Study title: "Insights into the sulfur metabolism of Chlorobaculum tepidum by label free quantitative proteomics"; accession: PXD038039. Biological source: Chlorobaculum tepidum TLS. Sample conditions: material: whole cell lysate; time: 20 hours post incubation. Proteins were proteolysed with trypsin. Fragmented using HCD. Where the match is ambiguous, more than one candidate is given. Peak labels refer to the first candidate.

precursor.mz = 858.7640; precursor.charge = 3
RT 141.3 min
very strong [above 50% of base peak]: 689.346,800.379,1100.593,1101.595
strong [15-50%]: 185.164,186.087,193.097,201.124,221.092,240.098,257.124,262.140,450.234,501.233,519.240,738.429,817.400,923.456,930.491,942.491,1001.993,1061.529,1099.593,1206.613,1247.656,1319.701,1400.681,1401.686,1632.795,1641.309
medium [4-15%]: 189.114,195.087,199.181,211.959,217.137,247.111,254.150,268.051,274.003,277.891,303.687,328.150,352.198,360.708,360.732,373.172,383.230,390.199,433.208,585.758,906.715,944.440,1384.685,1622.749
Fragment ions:
y2 +DK 262.14
y3 +Q 390.20
y4 +E 519.24
y6 +GI 689.35
y7 +Q 817.40
y8 +L 930.49
y9 +M 1061.53
y15 1632.80
b2 +YG 221.09
b14 1400.68
y3-NH3 373.17
y4-H2O 501.23
y7-NH3 800.38
a2 193.10
TLH internal 352.20
Call: YGSGIITLHGQTGDIMLQGIEQDK
How sure: fairly confident
Chemical formula: C111H180N30O38S; Explained intensity: 35%; Backbone bonds with an ion: 10 of 23; From protein: Sulfite reductase, dissimilatory-type, alpha subunit (dsrA-1, Q8K5E9); Organism: Chlorobaculum tepidum; Precursor neutral mass: 2573.270 Da; Residues whose order the peaks leave open: Y1-G2, S3-H9, G10-D14, G19-I20, D23-K24